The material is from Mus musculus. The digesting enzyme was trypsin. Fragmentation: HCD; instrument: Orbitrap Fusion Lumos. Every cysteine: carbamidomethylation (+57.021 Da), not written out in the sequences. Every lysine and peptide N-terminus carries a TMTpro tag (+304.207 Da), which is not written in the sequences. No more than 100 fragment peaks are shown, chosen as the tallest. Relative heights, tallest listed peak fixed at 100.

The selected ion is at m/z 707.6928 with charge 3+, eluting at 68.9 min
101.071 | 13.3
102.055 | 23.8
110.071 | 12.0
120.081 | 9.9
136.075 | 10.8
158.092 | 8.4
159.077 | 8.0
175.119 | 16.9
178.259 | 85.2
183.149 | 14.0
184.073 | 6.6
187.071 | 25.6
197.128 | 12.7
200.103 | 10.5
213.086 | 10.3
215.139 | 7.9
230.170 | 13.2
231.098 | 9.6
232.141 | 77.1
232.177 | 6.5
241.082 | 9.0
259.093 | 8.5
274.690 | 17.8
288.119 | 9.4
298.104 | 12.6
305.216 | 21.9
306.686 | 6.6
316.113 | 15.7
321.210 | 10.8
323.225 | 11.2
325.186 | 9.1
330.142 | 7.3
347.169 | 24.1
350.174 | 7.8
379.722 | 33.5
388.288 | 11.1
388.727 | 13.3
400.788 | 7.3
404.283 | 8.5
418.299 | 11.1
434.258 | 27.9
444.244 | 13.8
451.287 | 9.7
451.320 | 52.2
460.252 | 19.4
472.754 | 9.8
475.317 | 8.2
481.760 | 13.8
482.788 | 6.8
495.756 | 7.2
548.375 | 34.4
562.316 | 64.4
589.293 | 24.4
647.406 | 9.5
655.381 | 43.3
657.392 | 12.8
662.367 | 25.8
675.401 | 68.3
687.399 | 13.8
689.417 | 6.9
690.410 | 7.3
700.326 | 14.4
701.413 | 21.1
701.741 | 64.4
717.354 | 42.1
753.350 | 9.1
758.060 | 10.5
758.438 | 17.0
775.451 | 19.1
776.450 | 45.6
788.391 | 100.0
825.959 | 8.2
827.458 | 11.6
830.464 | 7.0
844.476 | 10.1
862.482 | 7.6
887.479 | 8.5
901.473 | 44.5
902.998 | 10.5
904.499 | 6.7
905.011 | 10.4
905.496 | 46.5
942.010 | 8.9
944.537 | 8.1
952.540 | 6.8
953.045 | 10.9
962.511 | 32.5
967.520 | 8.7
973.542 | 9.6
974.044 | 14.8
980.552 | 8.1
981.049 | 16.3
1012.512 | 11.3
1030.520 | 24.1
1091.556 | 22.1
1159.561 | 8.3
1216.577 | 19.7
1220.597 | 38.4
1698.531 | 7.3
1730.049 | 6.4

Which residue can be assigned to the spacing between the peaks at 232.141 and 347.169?
Subtraction gives 115.028, which matches the residue mass of aspartate (D) (115.027).

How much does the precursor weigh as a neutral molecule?
2120.057 Da, which is the difference m/z − 1.00728 multiplied by 3.

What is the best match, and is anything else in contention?
EQLTEGEEIAQEIDGR, probability 99%

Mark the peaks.
- 101.071: imm. Q
- 102.055: imm. E
- 158.092: y1-NH3
- 159.077: EG-CO internal
- 175.119: y1
- 187.071: EG internal
- 197.128: LT-H2O internal
- 200.103: AQ internal
- 213.086: TE-H2O internal
- 215.139: LT internal
- 231.098: TE internal
- 232.141: y2
- 241.082: EE-H2O internal
- 259.093: EE internal
- 288.119: TEG internal
- 298.104: EGE-H2O internal
- 305.216: whole tag
- 316.113: EGE internal
- 330.142: y3-NH3
- 347.169: y3
- 350.174: y6-H2O(2+)
- 434.258: b1
- 460.252: y4
- 562.316: b2
- 589.293: y5
- 647.406: a3
- 657.392: b3-H2O
- 675.401: b3
- 700.326: y6-NH3
- 717.354: y6
- 758.438: b4-H2O
- 776.450: b4
- 788.391: y7
- 887.479: b5-H2O
- 901.473: y8
- 905.496: b5
- 962.511: b6
- 1012.512: y9-H2O
- 1030.520: y9
- 1091.556: b7
- 1159.561: y10
- 1216.577: y11
- 1220.597: b8

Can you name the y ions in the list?
y1, y2, y3, y4, y5, y6, y7, y8, y9, y10 and y11.

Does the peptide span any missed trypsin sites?
Count: 0.

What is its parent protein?
Rho GTPase-activating protein 35 (Arhgap35, Q91YM2), residues 903 to 918.

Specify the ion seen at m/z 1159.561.
m/z 1159.561 corresponds to y10, i.e. the last 10 residues (EEIAQEIDGR), charge 1+.